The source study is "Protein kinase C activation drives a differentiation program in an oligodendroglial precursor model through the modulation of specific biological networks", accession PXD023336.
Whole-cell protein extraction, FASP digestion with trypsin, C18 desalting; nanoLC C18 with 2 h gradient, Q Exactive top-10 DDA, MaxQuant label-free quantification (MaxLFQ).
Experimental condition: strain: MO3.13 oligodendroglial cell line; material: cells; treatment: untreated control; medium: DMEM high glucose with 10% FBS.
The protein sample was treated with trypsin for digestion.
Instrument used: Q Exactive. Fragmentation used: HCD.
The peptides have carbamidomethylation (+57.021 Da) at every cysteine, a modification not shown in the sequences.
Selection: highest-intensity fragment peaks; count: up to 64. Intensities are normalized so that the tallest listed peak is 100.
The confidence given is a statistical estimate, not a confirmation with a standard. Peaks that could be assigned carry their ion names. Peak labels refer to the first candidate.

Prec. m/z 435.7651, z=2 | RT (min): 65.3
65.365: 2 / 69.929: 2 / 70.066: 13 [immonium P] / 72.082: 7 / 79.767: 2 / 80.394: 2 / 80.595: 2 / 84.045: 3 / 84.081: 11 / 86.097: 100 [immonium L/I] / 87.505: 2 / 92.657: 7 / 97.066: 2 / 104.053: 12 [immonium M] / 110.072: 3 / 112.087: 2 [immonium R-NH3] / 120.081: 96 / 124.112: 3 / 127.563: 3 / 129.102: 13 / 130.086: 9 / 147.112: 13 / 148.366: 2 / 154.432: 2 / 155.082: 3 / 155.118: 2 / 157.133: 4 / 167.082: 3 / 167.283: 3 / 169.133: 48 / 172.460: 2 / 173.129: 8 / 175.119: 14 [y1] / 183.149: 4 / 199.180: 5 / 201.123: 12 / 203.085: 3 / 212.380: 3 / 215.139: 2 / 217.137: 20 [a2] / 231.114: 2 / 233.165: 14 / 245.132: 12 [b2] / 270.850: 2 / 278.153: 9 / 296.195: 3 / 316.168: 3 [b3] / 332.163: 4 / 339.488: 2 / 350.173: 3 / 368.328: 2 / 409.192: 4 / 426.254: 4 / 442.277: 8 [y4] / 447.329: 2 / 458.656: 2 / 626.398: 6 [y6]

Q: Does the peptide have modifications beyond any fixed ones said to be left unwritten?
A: No, none.

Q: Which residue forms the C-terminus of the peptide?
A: Arginine, R.

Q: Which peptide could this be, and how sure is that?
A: LMALGPIR
Posterior probability: 0.90

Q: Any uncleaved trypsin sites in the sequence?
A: Zero.

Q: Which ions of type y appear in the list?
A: y1, y4 and y6.

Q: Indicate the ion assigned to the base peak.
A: That peak, m/z 86.097, is immonium L/I: the immonium ion of leucine or isoleucine.

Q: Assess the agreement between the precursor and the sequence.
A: Error in ppm: -0.1 (calculated m/z 435.7651).